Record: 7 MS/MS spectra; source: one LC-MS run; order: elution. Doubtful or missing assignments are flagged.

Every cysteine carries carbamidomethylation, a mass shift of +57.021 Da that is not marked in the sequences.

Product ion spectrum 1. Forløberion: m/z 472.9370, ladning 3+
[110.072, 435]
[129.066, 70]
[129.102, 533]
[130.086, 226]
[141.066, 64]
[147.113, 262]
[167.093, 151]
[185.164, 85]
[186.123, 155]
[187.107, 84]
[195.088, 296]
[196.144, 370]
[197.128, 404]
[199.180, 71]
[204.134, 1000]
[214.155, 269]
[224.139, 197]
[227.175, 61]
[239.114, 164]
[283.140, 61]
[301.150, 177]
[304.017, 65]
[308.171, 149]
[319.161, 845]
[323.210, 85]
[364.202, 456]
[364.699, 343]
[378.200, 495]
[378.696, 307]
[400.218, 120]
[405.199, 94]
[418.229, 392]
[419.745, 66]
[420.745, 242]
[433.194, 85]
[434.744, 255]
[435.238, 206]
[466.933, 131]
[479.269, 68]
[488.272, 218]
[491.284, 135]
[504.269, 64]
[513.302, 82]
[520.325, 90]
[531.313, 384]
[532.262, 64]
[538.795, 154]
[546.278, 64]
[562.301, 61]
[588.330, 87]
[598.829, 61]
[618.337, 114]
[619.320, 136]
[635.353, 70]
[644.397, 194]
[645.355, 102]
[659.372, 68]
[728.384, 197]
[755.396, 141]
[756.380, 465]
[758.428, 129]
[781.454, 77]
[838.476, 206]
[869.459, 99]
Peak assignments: 110.072 (H immonium) | 129.102 (y_1-H2O) | 130.086 (y_1-NH3) | 147.113 (y_1) | 167.093 (int(HG-CO)) | 186.123 (y_2-H2O) | 187.107 (y_2-NH3) | 195.088 (int(HG)) | 199.180 (int(IL-CO)) | 204.134 (y_2) | 214.155 (a_2) | 224.139 (b_2-H2O) | 227.175 (int(IL)) | 239.114 (int(TH)) | 301.150 (y_3-H2O) | 308.171 (int(GHI)) | 319.161 (y_3) | 323.210 (b_3-H2O) | 378.200 (b_7-H2O++) | 378.696 (b_7-NH3++) | 400.218 (y_4-H2O) | 418.229 (y_4) | 419.745 (y_8++) | 433.194 (int(THGH)) | 434.744 (b_8-H2O++) | 435.238 (b_8-NH3++) | 466.933 (precursor-H2O+++) | 488.272 (y_9++) | 491.284 (b_9-H2O++) | 531.313 (y_5) | 538.795 (y_10++) | 562.301 (b_5-NH3) | 588.330 (y_11++) | 598.829 (b_11-NH3++) | 618.337 (b_6-H2O) | 619.320 (b_6-NH3) | 644.397 (y_6) | 755.396 (b_7-H2O) | 756.380 (b_7-NH3) | 781.454 (y_7) | 838.476 (y_8) | 869.459 (b_8-NH3)
Candidates:
* QLVTHGHILVN(deam)GK - very strong
Precursor error: +0.5 ppm
Backbone bonds with an ion: 11 of 12

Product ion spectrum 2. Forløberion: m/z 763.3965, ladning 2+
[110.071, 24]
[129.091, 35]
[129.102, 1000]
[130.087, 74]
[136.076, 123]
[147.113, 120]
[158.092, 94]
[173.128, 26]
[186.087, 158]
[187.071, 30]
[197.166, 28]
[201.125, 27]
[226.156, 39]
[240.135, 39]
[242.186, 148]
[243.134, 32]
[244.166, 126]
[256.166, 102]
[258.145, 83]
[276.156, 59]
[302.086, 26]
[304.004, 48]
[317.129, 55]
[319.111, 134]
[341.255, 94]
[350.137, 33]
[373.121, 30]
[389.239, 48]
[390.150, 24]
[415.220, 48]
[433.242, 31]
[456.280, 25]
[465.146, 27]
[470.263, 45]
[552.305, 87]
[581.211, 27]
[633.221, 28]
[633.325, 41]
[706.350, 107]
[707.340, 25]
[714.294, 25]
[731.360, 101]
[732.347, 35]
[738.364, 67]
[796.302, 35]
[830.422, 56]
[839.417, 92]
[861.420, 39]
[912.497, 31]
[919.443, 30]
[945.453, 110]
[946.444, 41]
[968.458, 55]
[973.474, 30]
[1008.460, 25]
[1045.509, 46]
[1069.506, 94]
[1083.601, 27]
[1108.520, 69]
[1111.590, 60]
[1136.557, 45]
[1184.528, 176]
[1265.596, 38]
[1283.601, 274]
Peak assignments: 129.102 (y_1-H2O) | 130.087 (y_1-NH3) | 136.076 (Y immonium) | 147.113 (y_1) | 242.186 (b_2) | 258.145 (y_2-H2O) | 276.156 (y_2) | 341.255 (b_3) | 350.137 (int(GEY)) | 389.239 (y_3) | 456.280 (b_4) | 552.305 (y_4) | 706.350 (y_12++) | 738.364 (y_6) | 839.417 (y_7) | 968.458 (y_8) | 973.474 (b_9) | 1069.506 (y_9) | 1136.557 (b_10) | 1184.528 (y_10) | 1265.596 (y_11-H2O) | 1283.601 (y_11)
Candidates:
* IKVN(deam)TETGEYLEK at M+1 - strong
Backbone bonds with an ion: 11 of 12

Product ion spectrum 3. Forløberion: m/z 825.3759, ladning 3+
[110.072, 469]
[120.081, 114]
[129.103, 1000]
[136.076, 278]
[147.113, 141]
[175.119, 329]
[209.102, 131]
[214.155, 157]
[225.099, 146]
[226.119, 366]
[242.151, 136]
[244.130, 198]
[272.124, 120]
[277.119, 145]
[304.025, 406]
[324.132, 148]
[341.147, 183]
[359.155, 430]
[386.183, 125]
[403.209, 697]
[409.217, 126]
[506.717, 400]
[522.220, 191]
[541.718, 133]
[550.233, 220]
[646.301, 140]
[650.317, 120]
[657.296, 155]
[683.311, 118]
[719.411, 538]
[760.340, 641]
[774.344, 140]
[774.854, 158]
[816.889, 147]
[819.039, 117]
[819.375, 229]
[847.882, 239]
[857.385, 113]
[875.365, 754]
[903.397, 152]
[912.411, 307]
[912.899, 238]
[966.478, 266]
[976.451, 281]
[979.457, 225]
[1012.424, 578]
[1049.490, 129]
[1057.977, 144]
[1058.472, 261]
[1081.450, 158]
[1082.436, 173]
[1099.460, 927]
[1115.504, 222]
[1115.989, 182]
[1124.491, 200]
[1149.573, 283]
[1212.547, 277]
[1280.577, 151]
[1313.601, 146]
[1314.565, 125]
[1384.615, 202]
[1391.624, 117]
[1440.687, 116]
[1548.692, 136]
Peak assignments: 110.072 (H immonium) | 120.081 (F immonium) | 136.076 (Y immonium) | 175.119 (y_1) | 225.099 (int(SH)) | 226.119 (b_2-H2O) | 244.130 (b_2) | 277.119 (int(EF)) | 341.147 (b_3-H2O) | 359.155 (b_3) | 386.183 (y_3-NH3) | 403.209 (y_3) | 506.717 (y_8++) | 522.220 (b_4) | 541.718 (y_9-NH3++) | 550.233 (y_9++) | 646.301 (y_5) | 650.317 (b_5) | 657.296 (y_11++) | 760.340 (y_6) | 774.344 (y_13++) | 819.039 (precursor-H2O+++) | 819.375 (precursor-NH3+++) | 847.882 (y_14++) | 857.385 (b_14++) | 875.365 (y_7) | 903.397 (y_15-H2O++) | 912.411 (y_15++) | 976.451 (y_16++) | 1012.424 (y_8) | 1057.977 (y_17++) | 1058.472 (y_17++ isotope) | 1081.450 (y_9-H2O) | 1082.436 (y_9-NH3) | 1099.460 (y_9) | 1115.504 (y_18++) | 1212.547 (y_10) | 1313.601 (y_11) | 1384.615 (y_12)
Candidates:
* DKDYKEFYATLSHDNNEPMR at M+1 - very strong
Backbone bonds with an ion: 16 of 19

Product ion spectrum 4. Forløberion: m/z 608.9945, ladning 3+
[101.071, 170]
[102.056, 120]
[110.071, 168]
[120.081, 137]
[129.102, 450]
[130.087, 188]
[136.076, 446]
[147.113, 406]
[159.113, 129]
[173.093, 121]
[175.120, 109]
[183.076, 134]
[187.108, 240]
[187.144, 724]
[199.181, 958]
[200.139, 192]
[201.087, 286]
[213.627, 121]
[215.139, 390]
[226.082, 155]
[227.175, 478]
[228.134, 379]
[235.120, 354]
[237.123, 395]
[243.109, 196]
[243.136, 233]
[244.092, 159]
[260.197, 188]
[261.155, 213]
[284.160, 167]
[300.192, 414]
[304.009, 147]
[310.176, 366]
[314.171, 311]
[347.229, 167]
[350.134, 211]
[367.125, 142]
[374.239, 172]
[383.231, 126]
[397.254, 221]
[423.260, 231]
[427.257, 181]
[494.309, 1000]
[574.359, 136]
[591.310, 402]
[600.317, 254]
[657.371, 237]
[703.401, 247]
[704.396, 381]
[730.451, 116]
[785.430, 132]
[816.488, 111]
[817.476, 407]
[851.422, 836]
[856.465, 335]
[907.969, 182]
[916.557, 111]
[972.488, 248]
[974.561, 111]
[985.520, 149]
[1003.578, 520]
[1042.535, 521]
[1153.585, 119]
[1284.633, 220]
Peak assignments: 101.071 (Q immonium) | 102.056 (E immonium) | 110.071 (H immonium) | 129.102 (y_1-H2O) | 130.087 (y_1-NH3) | 136.076 (Y immonium) | 147.113 (y_1) | 199.181 (a_2) | 227.175 (b_2) | 260.197 (y_2) | 314.171 (int(LEA)) | 397.254 (y_3) | 427.257 (b_4) | 494.309 (y_4) | 657.371 (y_5) | 785.430 (y_6) | 856.465 (y_7) | 1042.535 (y_9) | 1284.633 (y_11)
Candidates:
* ILEAINQGEAQYPHIK at M+1 - very strong
Backbone bonds with an ion: 11 of 15

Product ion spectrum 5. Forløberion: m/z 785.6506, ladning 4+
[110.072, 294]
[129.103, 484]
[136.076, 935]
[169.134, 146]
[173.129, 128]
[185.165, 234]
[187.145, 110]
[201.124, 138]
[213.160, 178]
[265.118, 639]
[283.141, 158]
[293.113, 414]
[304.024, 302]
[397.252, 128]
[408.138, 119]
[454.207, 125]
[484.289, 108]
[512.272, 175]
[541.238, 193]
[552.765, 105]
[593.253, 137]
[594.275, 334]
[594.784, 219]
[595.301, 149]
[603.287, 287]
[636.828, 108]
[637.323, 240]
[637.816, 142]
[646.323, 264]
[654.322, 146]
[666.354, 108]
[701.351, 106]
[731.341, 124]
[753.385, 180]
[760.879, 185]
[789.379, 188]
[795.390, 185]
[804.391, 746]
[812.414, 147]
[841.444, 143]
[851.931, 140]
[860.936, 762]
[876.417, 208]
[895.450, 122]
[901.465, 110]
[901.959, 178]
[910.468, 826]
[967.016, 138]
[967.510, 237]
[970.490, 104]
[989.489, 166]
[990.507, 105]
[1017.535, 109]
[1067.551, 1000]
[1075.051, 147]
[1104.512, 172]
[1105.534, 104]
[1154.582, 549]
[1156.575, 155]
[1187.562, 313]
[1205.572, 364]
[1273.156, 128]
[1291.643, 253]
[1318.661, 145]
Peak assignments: 110.072 (H immonium) | 129.103 (y_1-H2O) | 136.076 (Y immonium) | 173.129 (int(SI-CO)) | 185.165 (int(IV-CO)) | 201.124 (int(SI)) | 213.160 (int(IV)) | 265.118 (a_2) | 293.113 (b_2) | 397.252 (y_3) | 408.138 (b_3) | 454.207 (int(STQH)) | 484.289 (y_4) | 512.272 (int(PVSID)) | 552.765 (b_10++) | 593.253 (b_5) | 594.275 (b_11-H2O++) | 594.784 (b_11-NH3++) | 603.287 (b_11++) | 637.323 (y_11-H2O++) | 637.816 (y_11-NH3++) | 646.323 (y_11++) | 701.351 (y_12-H2O++) | 760.879 (y_13++) | 789.379 (b_7) | 795.390 (y_14-H2O++) | 804.391 (y_14++) | 841.444 (y_7) | 851.931 (y_15-H2O++) | 860.936 (y_15++) | 876.417 (b_8) | 901.465 (y_16-H2O++) | 901.959 (y_16-NH3++) | 910.468 (y_16++) | 967.016 (y_17++) | 967.510 (y_17++ isotope) | 970.490 (y_8) | 989.489 (b_9) | 1017.535 (y_18++) | 1067.551 (y_9) | 1075.051 (y_19++) | 1104.512 (b_10) | 1154.582 (y_10) | 1187.562 (b_11-H2O) | 1205.572 (b_11) | 1273.156 (y_23++) | 1291.643 (y_11) | 1318.661 (b_12)
Candidates:
* YEDGKPVSIDTIVISTQHSPETQQSHLK at M+2 - very strong
Backbone bonds with an ion: 19 of 27

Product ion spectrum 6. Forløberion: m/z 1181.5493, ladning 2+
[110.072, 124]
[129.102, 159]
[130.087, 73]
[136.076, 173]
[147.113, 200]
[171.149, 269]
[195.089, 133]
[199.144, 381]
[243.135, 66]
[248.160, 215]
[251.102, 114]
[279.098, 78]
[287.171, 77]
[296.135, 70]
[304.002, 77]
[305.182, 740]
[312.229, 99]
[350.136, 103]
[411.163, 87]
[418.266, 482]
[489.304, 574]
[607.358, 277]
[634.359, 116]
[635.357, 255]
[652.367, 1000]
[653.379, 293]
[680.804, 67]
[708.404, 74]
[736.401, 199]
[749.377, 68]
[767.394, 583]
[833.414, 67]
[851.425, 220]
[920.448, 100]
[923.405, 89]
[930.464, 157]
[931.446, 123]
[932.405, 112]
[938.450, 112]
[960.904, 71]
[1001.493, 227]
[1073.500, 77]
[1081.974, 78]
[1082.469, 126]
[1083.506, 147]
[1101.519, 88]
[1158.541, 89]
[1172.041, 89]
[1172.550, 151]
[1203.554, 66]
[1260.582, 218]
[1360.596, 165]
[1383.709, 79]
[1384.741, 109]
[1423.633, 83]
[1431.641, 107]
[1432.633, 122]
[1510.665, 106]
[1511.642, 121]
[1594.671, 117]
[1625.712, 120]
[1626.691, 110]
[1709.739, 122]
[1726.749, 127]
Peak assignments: 110.072 (H immonium) | 129.102 (y_1-H2O) | 130.087 (y_1-NH3) | 136.076 (Y immonium) | 147.113 (y_1) | 171.149 (a_2) | 195.089 (int(GH)) | 199.144 (b_2) | 243.135 (int(LE)) | 248.160 (y_2) | 251.102 (int(SY)) | 279.098 (int(YN(deam))) | 287.171 (y_3-H2O) | 296.135 (int(GHT)) | 305.182 (y_3) | 312.229 (b_3) | 350.136 (int(DAY)) | 411.163 (int(GHTD)) | 418.266 (y_4) | 489.304 (y_5) | 607.358 (a_6) | 634.359 (y_6-H2O) | 635.357 (b_6) | 652.367 (y_6) | 680.804 (b_13++) | 708.404 (a_7) | 736.401 (b_7) | 749.377 (y_7-H2O) | 767.394 (y_7) | 833.414 (b_8-H2O) | 851.425 (b_8) | 920.448 (b_9-H2O) | 923.405 (y_17-H2O++) | 930.464 (y_8) | 932.405 (y_17++) | 938.450 (b_9) | 960.904 (y_18++) | 1001.493 (y_9) | 1081.974 (y_20++) | 1082.469 (y_20++ isotope) | 1083.506 (b_10-H2O) | 1101.519 (b_10) | 1158.541 (b_11) | 1172.041 (precursor-H2O++) | 1172.550 (precursor-NH3++) | 1203.554 (y_11) | 1260.582 (y_12) | 1360.596 (b_13) | 1423.633 (y_13) | 1431.641 (b_14) | 1432.633 (b_14 isotope) | 1510.665 (y_14) | 1625.712 (y_15) | 1709.739 (b_16) | 1726.749 (y_16)
Candidates:
* VVLEGHTDSYGSDAYN(deam)YALGTK at M+1 - strong
Backbone bonds with an ion: 19 of 21

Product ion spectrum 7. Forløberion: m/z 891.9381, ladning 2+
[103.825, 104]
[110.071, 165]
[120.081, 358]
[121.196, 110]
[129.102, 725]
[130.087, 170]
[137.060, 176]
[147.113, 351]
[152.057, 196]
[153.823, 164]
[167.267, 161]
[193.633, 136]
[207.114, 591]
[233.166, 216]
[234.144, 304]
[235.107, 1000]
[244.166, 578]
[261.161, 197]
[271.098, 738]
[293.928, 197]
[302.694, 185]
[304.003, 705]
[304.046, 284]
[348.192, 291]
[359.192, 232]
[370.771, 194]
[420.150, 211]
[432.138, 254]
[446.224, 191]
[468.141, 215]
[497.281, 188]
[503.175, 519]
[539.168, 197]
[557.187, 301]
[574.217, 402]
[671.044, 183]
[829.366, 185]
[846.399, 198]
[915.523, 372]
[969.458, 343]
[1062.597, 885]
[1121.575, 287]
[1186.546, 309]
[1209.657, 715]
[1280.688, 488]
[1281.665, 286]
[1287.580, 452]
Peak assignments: 120.081 (F immonium) | 129.102 (y_1-H2O) | 130.087 (y_1-NH3) | 147.113 (y_1) | 244.166 (y_2) | 432.138 (b_4) | 503.175 (b_5) | 557.187 (b_6-NH3) | 574.217 (b_6) | 915.523 (y_9) | 1062.597 (y_10) | 1209.657 (y_11)
Candidates:
* DSN(deam)NAAFFSANSALKPK - weak
* DSNN(deam)AAFFSANSALKPK - weak

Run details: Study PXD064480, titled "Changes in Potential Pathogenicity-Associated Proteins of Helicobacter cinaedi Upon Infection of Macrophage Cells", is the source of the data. The sample comes from Helicobacter cinaedi CCUG 18818 = ATCC BAA-847. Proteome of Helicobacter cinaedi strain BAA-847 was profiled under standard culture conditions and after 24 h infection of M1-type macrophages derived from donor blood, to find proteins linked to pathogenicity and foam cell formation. Bacterial cells lysed in SDS/urea, reduced with DTT, alkylated with iodoacetamide, trypsin digested, StageTip desalted; nanoLC on 50 cm C18 column, Q Exactive HF-X DDA top-15 HCD; Mascot and X! Tandem search. Sample conditions: strain: ATCC BAA-847. Protein digestion was performed with trypsin.